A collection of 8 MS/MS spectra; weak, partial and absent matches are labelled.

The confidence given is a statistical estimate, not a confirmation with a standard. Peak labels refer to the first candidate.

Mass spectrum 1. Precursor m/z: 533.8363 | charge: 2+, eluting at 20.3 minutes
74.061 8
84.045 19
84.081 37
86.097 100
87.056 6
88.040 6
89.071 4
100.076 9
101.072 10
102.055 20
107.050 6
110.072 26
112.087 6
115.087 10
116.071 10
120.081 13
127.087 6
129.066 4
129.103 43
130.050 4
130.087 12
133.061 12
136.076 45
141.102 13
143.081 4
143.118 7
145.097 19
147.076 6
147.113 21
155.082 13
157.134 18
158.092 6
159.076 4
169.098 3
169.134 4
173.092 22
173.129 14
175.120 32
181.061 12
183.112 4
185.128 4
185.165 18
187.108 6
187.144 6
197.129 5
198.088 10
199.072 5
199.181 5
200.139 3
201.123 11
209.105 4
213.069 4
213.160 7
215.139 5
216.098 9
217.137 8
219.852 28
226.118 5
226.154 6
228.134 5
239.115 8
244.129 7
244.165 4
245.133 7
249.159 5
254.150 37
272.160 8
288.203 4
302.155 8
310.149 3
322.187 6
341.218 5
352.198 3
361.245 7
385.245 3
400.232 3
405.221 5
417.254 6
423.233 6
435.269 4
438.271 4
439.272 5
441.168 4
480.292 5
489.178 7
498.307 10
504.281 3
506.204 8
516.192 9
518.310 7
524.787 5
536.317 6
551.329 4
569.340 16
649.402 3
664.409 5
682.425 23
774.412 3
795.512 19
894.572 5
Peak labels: 175.120 [y1 +R], 288.203 [y2 +L], 569.340 [y5 +PSP], 795.512 [y7 +LI], 272.160 [b2 +E(me)K], 385.245 [b3 +L], 682.425 [b6 +IPS], 158.092 [y1-NH3], 228.134 [y4-NH3++], 551.329 [y5-H2O], 254.150 [b2-H2O], 664.409 [b6-H2O], 438.271 [b8-NH3++], 116.071 [a1], 244.165 [a2], 84.081 [immonium K-NH3], 86.097 [immonium L/I], 112.087 [immonium R-NH3]
Likeliest peptide: E(me)KLIPSPLR - 0.60; else EK(me)LIPSPLR - 0.30
Positional isomers that this scan does not fully resolve.

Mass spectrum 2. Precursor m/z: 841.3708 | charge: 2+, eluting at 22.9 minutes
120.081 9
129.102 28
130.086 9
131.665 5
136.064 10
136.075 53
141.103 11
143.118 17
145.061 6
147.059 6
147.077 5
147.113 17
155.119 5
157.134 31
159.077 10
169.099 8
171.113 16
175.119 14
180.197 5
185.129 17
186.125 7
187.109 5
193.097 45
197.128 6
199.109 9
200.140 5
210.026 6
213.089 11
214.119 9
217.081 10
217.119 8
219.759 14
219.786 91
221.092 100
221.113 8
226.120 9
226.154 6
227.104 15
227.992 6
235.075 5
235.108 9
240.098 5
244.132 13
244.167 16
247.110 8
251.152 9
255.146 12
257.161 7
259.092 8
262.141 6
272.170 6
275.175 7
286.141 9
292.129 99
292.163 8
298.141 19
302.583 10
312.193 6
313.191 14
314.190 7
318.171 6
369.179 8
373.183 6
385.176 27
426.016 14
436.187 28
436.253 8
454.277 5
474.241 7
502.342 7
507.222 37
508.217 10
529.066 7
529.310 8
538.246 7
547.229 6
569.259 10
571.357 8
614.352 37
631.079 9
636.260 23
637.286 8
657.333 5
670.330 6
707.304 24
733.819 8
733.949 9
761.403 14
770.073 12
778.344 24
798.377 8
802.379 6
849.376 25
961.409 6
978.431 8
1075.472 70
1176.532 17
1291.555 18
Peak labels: 147.113 [y1 +K], 262.141 [y2 +D], 436.187 [y3 +C(pam)], 507.222 [y4 +A], 636.260 [y5 +E], 707.304 [y6 +A], 778.344 [y7 +A], 849.376 [y8 +A], 978.431 [y9 +E], 1075.472 [y10 +P], 538.246 [y10++], 1176.532 [y11 +T], 1291.555 [y12 +D], 221.092 [b2 +GY], 292.129 [b3 +A], 129.102 [y1-H2O], 130.086 [y1-NH3], 244.132 [y2-H2O], 961.409 [y9-NH3], 373.183 [b4-H2O], 193.097 [a2], 143.118 [internal-AV-CO], 171.113 [internal-AV], 199.109 [internal-TP], 214.119 [internal-AAA], 217.081 [internal-DT], 227.104 [internal-PE], 235.108 [internal-YA], 286.141 [internal-AVD], 298.141 [internal-PEA], 369.179 [internal-PEAA], 569.259 [internal-PEAAAE], 136.075 [immonium Y]
Likeliest peptide: GYAVDTPEAAAEAC(pam)DK - 0.90
PTMs: propionamide on C14
Precursor error: -1.8 ppm

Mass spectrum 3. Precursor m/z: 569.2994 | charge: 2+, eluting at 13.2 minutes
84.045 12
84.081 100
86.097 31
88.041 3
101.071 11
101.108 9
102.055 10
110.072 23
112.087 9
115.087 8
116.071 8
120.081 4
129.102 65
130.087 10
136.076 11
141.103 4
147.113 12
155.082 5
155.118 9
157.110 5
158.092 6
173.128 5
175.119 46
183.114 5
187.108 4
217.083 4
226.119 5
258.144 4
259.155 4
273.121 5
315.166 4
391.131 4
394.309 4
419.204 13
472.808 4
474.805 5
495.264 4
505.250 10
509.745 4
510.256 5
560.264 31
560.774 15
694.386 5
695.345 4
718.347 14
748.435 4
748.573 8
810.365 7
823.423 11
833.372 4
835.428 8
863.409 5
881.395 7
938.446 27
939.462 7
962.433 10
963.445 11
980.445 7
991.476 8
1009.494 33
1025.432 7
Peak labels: none
Likeliest peptide: no reliable match

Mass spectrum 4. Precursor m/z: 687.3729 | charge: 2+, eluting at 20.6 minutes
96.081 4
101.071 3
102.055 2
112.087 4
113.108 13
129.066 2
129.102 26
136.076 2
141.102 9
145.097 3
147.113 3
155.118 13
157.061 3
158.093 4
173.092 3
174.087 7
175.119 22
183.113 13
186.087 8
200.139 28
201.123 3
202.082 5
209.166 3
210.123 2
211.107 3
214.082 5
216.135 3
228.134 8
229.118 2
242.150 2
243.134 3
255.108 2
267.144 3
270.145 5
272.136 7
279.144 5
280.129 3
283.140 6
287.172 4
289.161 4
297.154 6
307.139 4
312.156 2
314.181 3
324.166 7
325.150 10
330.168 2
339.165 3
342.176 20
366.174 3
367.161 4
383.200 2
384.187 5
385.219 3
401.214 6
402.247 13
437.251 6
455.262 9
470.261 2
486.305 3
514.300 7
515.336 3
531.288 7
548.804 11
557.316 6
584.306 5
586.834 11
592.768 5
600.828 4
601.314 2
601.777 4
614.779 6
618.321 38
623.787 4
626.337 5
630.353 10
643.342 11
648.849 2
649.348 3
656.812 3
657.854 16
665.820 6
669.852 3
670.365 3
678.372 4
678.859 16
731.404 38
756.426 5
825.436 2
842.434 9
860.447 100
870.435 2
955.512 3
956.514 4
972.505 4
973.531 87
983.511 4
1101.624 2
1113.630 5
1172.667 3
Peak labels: 175.119 [y1 +R], 289.161 [y2 +N], 402.247 [y3 +L], 531.288 [y4 +E], 973.531 [y8], 1101.624 [y9 +K], 401.214 [b3 +(cam)-NTK], 972.505 [b8], 158.093 [y1-NH3], 272.136 [y2-NH3], 385.219 [y3-NH3], 955.512 [y8-H2O], 255.108 [b2-H2O], 383.200 [b3-H2O], 384.187 [b3-NH3], 678.372 [prec-H2O++], 678.859 [prec-NH3++], 312.156 [internal-SEI-H2O], 330.168 [internal-SEI], 470.261 [internal-IELN], 102.055 [immonium E], 112.087 [immonium R-NH3], 956.514 [y8-H2O iso1]
Likeliest peptide: (cam)-NTKSEIIELNR - 0.35

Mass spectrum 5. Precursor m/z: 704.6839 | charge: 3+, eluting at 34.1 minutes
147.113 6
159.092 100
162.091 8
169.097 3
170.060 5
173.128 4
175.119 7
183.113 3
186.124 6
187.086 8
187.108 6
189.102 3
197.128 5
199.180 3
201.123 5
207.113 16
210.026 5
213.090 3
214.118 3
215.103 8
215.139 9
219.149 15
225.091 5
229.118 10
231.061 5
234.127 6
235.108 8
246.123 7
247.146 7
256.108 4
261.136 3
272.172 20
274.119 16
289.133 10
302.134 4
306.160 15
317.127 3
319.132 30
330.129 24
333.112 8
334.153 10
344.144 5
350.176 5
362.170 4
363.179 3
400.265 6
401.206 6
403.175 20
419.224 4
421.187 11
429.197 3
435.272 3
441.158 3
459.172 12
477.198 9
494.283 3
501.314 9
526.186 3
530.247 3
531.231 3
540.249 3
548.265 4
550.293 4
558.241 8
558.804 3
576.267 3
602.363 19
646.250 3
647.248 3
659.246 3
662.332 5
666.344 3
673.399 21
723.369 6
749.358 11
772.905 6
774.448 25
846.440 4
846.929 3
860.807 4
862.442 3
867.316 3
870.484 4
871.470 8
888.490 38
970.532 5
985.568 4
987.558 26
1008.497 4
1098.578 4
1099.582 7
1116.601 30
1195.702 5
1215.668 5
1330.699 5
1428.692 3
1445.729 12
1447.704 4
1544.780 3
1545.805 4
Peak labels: none
Likeliest peptide: no confident match

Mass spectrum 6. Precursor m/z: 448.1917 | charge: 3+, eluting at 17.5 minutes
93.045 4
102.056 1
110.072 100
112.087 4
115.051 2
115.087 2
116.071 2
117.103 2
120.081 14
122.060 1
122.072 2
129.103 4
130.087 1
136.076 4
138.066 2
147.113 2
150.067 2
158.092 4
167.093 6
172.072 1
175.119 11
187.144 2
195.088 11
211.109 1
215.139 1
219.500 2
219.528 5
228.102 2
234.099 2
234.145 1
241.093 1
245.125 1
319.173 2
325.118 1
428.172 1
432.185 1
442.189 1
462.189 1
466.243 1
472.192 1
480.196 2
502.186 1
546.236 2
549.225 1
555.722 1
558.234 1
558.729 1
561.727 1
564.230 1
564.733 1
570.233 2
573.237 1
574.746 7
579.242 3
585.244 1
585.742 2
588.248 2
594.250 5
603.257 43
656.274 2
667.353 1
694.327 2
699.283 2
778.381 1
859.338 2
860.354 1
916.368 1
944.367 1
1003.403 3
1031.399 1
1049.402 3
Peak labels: none
Likeliest peptide: no reliable match

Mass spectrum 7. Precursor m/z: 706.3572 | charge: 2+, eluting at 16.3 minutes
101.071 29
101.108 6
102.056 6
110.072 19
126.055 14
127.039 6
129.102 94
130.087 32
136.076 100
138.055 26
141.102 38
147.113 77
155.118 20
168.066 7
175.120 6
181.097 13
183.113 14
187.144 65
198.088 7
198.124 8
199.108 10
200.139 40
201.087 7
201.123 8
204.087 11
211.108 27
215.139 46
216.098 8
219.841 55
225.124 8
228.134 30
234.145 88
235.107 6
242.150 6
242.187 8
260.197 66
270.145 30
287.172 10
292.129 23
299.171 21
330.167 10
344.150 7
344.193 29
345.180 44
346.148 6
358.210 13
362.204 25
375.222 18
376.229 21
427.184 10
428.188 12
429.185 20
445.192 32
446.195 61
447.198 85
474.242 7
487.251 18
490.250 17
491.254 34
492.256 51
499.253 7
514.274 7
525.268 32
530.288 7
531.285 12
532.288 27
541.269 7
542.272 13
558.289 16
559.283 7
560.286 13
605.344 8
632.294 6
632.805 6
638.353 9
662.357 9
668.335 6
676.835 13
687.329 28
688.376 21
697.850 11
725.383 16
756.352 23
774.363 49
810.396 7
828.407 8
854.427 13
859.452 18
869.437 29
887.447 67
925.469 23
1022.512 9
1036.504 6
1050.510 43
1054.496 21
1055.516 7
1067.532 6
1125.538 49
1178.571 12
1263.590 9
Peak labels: none
Likeliest peptide: unidentified

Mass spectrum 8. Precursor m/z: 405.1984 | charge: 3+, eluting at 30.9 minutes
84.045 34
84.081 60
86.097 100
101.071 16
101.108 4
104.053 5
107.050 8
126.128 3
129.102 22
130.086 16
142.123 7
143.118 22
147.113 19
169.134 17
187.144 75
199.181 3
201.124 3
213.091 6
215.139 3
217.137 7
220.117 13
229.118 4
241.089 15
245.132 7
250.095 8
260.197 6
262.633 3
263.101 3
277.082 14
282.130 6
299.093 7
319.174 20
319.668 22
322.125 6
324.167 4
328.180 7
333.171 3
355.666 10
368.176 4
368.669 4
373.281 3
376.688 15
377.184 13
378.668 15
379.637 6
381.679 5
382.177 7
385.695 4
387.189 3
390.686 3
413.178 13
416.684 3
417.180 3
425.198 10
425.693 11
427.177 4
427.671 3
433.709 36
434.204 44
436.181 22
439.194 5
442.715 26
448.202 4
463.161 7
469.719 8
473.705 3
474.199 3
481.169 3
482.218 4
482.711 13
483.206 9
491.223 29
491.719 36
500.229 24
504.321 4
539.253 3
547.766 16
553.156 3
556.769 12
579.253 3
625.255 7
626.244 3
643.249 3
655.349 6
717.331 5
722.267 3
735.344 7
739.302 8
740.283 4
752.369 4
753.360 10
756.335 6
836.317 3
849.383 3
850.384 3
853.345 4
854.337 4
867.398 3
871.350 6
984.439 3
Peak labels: none
Likeliest peptide: unknown

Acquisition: The protein sample was treated with trypsin for digestion. Measured on Q Exactive HF (HCD).